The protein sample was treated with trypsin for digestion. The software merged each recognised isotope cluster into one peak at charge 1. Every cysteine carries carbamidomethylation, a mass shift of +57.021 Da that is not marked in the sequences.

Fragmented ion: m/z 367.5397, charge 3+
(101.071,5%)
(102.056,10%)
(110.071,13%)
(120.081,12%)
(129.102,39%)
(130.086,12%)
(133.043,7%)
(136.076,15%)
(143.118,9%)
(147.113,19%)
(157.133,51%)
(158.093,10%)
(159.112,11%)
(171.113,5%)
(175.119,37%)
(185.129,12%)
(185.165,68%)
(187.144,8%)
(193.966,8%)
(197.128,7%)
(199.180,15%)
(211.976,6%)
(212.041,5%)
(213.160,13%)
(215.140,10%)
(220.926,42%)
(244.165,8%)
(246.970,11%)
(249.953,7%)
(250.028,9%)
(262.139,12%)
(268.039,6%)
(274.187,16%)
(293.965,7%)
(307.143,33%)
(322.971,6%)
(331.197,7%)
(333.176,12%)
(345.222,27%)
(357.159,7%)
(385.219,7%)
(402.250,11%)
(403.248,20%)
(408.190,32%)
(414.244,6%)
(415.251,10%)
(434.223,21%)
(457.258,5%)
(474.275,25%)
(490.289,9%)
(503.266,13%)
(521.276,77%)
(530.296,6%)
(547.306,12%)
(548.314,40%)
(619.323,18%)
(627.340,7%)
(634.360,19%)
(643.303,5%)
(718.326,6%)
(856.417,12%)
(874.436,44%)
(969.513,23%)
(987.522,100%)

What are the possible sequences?
LIRDEEAVR
Chance of being right: 0.99

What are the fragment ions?
m/z 102.056: E immonium
m/z 158.093: y1-NH3
m/z 175.119: y1
m/z 199.180: a2
m/z 274.187: y2
m/z 345.222: y3
m/z 385.219: int. IRD
m/z 474.275: y4
m/z 627.340: b5
m/z 718.326: y6
m/z 856.417: y7-H2O
m/z 874.436: y7
m/z 969.513: y8-H2O
m/z 987.522: y8

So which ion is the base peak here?
That peak, m/z 987.522, is y8: the last 8 residues (IRDEEAVR), charge 1+.

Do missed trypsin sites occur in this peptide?
The sequence shows 1: after R3.

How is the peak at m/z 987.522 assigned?
The ion y8 gives the peak at m/z 987.522; it corresponds to the last 8 residues (IRDEEAVR), charge 1+.

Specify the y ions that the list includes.
y1, y2, y3, y4, y6, y7 and y8.